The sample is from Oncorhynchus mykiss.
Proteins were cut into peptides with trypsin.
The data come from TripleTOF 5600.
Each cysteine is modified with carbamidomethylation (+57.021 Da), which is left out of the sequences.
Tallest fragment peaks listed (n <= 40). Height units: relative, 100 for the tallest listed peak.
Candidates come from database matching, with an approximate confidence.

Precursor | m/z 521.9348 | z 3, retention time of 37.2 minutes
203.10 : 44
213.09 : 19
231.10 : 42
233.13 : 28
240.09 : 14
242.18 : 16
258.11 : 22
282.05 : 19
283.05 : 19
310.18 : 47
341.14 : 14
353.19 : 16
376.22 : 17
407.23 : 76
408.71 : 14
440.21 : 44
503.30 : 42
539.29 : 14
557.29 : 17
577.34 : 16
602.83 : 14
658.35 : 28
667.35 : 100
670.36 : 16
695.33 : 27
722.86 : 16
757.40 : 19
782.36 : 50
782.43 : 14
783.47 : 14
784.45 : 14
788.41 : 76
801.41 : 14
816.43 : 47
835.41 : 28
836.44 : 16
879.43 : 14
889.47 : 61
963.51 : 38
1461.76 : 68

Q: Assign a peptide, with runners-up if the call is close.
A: TEEQLKEEGIPYK - 99%

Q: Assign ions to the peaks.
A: 203.10 -> a2, 231.10 -> b2, 242.18 -> int. LK, 310.18 -> y2, 407.23 -> y3, 503.30 -> y4-NH3, 577.34 -> y5, 602.83 -> y10++, 658.35 -> y11-H2O++, 667.35 -> y11++, 722.86 -> y12-H2O++, 835.41 -> y7, 963.51 -> y8